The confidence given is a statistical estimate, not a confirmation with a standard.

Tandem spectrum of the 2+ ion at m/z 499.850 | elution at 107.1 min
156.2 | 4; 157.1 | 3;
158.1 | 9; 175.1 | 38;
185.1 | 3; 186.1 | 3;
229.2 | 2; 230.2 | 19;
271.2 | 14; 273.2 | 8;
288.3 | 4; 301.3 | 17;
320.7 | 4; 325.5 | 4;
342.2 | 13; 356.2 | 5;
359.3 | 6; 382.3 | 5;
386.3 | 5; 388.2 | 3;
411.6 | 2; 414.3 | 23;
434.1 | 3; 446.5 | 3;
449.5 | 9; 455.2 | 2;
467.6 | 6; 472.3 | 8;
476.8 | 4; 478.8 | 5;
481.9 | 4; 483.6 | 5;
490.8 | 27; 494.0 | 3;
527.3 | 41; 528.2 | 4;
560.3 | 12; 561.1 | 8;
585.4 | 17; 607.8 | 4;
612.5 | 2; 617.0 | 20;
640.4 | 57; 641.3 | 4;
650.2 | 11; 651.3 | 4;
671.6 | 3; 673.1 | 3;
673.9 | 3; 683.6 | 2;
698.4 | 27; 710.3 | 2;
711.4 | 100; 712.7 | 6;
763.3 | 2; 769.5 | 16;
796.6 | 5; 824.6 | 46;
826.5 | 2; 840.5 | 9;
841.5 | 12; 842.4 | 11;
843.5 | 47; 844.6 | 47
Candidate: (tmt)-ALLLIAR
Reliability: favoured, 75%
Not ruled out: (tmt)-ALLLAIR (outside chance, 25%)
Neutral mass: 997.685 Da
Peaks accounted for (best match):
156.2 | 4 n/a; 157.1 | 3 n/a;
158.1 | 9 y1-NH3+; 175.1 | 38 y1+;
185.1 | 3 n/a; 186.1 | 3 n/a;
229.2 | 2 y2-NH3+; 230.2 | 19 n/a;
271.2 | 14 n/a; 273.2 | 8 a1+;
288.3 | 4 n/a; 301.3 | 17 b1+;
320.7 | 4 n/a; 325.5 | 4 n/a;
342.2 | 13 y3-NH3+; 356.2 | 5 n/a;
359.3 | 6 y3+; 382.3 | 5 n/a;
386.3 | 5 a2+; 388.2 | 3 n/a;
411.6 | 2 n/a; 414.3 | 23 b2+;
434.1 | 3 n/a; 446.5 | 3 n/a;
449.5 | 9 n/a; 455.2 | 2 y4-NH3+;
467.6 | 6 n/a; 472.3 | 8 y4+;
476.8 | 4 n/a; 478.8 | 5 n/a;
481.9 | 4 n/a; 483.6 | 5 n/a;
490.8 | 27 prec-H2O++; 494.0 | 3 n/a;
527.3 | 41 b3+; 528.2 | 4 b3+ 13C;
560.3 | 12 n/a; 561.1 | 8 n/a;
585.4 | 17 y5+; 607.8 | 4 n/a;
612.5 | 2 n/a; 617.0 | 20 n/a;
640.4 | 57 b4+; 641.3 | 4 b4+ 13C;
650.2 | 11 n/a; 651.3 | 4 n/a;
671.6 | 3 n/a; 673.1 | 3 n/a;
673.9 | 3 n/a; 683.6 | 2 n/a;
698.4 | 27 y6+; 710.3 | 2 n/a;
711.4 | 100 n/a; 712.7 | 6 n/a;
763.3 | 2 n/a; 769.5 | 16 n/a;
796.6 | 5 a6+; 824.6 | 46 b6+;
826.5 | 2 n/a; 840.5 | 9 n/a;
841.5 | 12 n/a; 842.4 | 11 n/a;
843.5 | 47 n/a; 844.6 | 47 n/a

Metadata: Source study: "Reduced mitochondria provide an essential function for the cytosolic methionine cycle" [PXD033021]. Species of origin: Paratrimastix pyriformis. Sample conditions: material: cells; tmt channels: differential centrifugation subcellular fractions (LOPIT). Digestion of the proteins employed trypsin. Which instrument and fragmentation? Orbitrap Fusion and CID. Fragment m/z values are accurate only to about 0.5.